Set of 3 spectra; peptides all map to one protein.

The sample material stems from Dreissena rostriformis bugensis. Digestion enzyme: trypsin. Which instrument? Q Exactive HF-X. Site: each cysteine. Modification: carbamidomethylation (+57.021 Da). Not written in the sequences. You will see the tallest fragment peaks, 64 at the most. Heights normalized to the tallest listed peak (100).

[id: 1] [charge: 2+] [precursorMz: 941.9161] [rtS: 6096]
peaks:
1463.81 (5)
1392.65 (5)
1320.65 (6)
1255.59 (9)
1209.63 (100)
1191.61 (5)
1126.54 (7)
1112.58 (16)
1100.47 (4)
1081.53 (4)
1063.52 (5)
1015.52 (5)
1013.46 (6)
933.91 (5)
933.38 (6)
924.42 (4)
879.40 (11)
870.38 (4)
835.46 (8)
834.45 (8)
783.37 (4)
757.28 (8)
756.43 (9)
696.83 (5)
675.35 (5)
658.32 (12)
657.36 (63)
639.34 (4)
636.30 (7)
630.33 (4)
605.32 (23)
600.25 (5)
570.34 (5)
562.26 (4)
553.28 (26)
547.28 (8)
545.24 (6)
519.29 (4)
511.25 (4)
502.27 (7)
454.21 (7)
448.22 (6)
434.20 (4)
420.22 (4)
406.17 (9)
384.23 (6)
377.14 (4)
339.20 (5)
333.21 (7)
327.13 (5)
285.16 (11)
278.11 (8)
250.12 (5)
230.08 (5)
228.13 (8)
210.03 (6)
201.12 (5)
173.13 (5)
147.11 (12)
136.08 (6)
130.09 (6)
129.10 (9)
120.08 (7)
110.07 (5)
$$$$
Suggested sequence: NDFNHELTEFGMDSVK, almost certain
Peak annotations:
110.07	H immonium
120.08	F immonium
129.10	y1-H2O
130.09	y1-NH3
147.11	y1
230.08	b2
333.21	y3
377.14	b3
562.26	y5-NH3
636.30	y6
696.83	y12^2
757.28	b6
783.37	y7
870.38	b7
1013.46	y9
1100.47	b9
1126.54	y10
1255.59	y11
1392.65	y12
Likely also present: VGINYQPPCVVPGGDLAK, 2+, precursor 942.49. Ions: b4 384.23, b5 547.28, y7 657.36, b6 675.35, y8 756.43, y10 1015.52, y11 1112.58, y12 1209.63

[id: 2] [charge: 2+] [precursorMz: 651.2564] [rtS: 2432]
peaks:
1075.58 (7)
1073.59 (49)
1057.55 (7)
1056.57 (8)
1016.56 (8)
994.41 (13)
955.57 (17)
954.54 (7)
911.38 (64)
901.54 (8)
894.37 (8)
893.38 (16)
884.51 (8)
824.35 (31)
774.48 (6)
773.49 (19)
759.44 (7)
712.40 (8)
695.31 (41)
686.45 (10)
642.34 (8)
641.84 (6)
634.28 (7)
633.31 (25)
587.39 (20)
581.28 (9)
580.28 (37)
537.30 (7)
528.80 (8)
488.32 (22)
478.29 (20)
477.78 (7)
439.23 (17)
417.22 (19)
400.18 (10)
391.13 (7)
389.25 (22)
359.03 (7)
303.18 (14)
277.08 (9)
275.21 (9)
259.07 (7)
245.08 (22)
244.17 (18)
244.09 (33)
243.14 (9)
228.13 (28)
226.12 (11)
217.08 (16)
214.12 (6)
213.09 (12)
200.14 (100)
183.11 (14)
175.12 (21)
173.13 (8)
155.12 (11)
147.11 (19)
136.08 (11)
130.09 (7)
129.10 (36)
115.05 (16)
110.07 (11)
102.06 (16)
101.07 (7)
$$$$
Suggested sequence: GGEM[Oxidation]SEDYNGAR, almost certain
Peak annotations:
102.06	E immonium
115.05	b2
136.08	Y immonium
175.12	y1
244.09	b3
303.18	y3
391.13	b4
417.22	y4
580.28	y5
695.31	y6
824.35	y7
893.38	y8-H2O
911.38	y8
Likely also present: NLGDQSVVVNKK, 2+, precursor 650.86. Ions: y1 147.11, b2 228.13, y2 275.21, y3 389.25, b4 400.18, y4 488.32, y5 587.39, y6 686.45, y7 773.49, y8 901.54, y10 1073.59

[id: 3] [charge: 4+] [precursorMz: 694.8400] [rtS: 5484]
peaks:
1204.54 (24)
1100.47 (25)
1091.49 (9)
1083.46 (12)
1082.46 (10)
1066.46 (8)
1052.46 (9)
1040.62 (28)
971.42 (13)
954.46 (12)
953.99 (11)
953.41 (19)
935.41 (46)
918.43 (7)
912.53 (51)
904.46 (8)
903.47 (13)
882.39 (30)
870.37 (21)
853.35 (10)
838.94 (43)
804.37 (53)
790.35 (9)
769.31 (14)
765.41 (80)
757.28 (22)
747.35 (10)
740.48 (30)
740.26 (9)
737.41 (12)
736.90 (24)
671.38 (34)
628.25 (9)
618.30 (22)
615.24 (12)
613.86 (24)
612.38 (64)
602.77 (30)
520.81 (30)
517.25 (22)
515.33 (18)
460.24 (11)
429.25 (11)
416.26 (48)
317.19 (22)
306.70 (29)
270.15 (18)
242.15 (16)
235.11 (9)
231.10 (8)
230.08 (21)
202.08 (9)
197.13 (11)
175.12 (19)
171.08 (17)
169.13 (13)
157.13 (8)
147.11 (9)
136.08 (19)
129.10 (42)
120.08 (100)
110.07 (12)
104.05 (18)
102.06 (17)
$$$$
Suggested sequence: NDFNHELTEFGMDSVKGDKPVVAAR, almost certain
Peak annotations:
102.06	E immonium
104.05	M immonium
110.07	H immonium
120.08	F immonium
169.13	PV-CO internal
175.12	y1
197.13	PV internal
202.08	a2
230.08	b2
231.10	TE internal
242.15	VAA internal
306.70	y6^2
317.19	y3
416.26	y4
429.25	KGDK internal
515.33	y5
520.81	y10^2
612.38	y6
613.86	y12^2
628.25	b5
671.38	y13^2
736.90	y14^2
740.26	b6-NH3
740.48	y7
757.28	b6
765.41	y15^2
838.94	y16^2
853.35	b7-NH3
870.37	b7
903.47	y17^2
912.53	y9
953.41	b8-H2O
953.99	y18^2
971.42	b8
1040.62	y10
1082.46	b9-H2O
1083.46	b9-H2O M+1
1100.47	b9

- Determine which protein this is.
  Protein disulfide-isomerase (DPMN_114495, A0A9D4QRL5, Dreissena polymorpha).

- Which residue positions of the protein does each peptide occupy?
  GGEMSEDYNGAR (100-111), NDFNHELTEFGMDSVK (293-308), NDFNHELTEFGMDSVKGDKPVVAAR (293-317).

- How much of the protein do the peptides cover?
  37/488 residues (8%).